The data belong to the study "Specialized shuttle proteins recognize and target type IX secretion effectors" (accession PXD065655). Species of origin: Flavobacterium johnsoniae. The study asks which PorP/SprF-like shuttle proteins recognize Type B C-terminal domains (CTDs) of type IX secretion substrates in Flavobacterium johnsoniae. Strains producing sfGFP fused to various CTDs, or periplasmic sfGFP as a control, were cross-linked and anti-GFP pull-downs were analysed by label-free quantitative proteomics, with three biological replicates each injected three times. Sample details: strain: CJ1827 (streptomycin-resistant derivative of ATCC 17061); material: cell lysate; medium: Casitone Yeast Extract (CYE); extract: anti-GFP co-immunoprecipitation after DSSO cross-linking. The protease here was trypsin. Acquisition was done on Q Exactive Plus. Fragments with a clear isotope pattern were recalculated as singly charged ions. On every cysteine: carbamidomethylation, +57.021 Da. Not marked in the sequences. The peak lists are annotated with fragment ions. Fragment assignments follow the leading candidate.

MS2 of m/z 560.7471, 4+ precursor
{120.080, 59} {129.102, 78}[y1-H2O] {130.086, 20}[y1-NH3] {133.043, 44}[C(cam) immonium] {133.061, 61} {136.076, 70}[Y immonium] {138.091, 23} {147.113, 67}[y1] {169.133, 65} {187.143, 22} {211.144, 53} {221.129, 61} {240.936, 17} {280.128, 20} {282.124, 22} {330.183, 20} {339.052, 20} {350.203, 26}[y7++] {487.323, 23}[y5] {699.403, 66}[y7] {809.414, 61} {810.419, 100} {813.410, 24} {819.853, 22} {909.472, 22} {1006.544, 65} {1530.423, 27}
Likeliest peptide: DTDGDGIYDKDDACPDVAGLK
Certainty: about even, 60%
Not ruled out: something unlisted - about even, 40%
Precursor neutral mass: 2238.959 Da